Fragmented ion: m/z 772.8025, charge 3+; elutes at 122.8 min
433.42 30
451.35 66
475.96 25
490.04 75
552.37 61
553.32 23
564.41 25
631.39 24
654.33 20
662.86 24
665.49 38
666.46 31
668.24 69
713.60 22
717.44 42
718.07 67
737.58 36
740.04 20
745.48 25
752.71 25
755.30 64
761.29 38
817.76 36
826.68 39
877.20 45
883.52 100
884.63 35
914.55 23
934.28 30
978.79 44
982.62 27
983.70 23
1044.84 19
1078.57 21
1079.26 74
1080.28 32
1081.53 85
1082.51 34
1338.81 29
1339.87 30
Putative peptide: (tmtpro)-K(tmtpro)QIPC(cam)VVSMLTK(tmtpro), 99%
Mods: a TMTpro tag on the N-terminus, a TMTpro tag on K1, carbamidomethylation on C5 and a TMTpro tag on K12
Formula: C85[13C]21H185N19[15N]6O26S2
Precursor mass error: -1.5 ppm
Matched intensity: 50%
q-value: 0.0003
Taxon: Homo sapiens
Precursor neutral mass: 2315.386 Da
Order not shown by the fragments: Q2-I3, P4-V6
Assigned peaks: b2(2+) or y1-H2O at 433.42, y1 at 451.35, b3(2+) at 490.04, y2 at 552.37, y2 M+1 at 553.32, y3 at 665.49, b6(2+) at 668.24, b7(2+) at 717.44, b1 at 737.58, b8(2+) at 761.29, b9(2+) at 826.68, y5 at 883.52, y5 M+1 at 884.63, b3 at 978.79, y6 at 982.62, y9 at 1338.81, y9 M+1 at 1339.87

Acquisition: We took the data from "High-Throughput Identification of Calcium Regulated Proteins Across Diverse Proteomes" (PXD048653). In terms of species, the sample is from Homo sapiens. The sample: strain: HEK293T; material: cell lysate, soluble fraction after heating; treatment: thermal gradient 42-62 °C (PISA); fraction: 2. Digested with trypsin. Fragmentation: CID; instrument: Orbitrap Eclipse. Fragments were measured at unit resolution, so match them within 0.5 m/z.